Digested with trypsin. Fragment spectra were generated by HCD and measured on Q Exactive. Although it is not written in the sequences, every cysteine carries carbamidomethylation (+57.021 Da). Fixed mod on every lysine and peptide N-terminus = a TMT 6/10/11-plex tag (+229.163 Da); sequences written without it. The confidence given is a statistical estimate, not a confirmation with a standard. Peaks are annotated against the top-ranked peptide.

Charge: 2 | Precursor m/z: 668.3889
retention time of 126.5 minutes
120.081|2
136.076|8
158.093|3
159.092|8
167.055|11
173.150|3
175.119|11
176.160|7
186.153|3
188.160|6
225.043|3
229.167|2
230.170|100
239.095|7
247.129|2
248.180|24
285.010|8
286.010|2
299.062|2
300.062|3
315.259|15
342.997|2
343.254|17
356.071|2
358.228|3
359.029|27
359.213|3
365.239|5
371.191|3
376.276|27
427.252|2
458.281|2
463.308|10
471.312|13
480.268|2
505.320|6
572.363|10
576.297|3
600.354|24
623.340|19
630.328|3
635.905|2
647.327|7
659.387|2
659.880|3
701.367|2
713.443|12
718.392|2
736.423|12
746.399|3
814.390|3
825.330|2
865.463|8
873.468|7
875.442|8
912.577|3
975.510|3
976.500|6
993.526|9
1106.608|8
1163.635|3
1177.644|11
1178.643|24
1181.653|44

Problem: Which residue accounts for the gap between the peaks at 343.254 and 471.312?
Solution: The separation is 128.058, consistent with glutamine (Q) at residue mass 128.059.

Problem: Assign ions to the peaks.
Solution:
* 376.276 = y_1+ +K
* 463.308 = y_2+ +S
* 623.340 = y_3+ +C
* 736.423 = y_4+ +L
* 865.463 = y_5+ +E
* 993.526 = y_6+ +Q
* 343.254 = b_1+ +L
* 471.312 = b_2+ +Q
* 600.354 = b_3+ +E
* 713.443 = b_4+ +L
* 873.468 = b_5+ +C
* 975.510 = y_6-H2O+
* 976.500 = y_6-NH3+
* 315.259 = a_1+
* 572.363 = a_3+
* 659.387 = p-H2O++
* 659.880 = p-NH3++
* 371.191 = int(QEL)
* 230.170 = whole tag

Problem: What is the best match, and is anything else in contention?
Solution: LQELCSK
Estimated confidence: confident, 99%

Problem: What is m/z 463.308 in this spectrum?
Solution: The annotation at m/z 463.308 is y_2+, which stands for the last 2 residues (SK), charge 1+.

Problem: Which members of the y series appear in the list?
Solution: y1, y2, y3, y4, y5 and y6.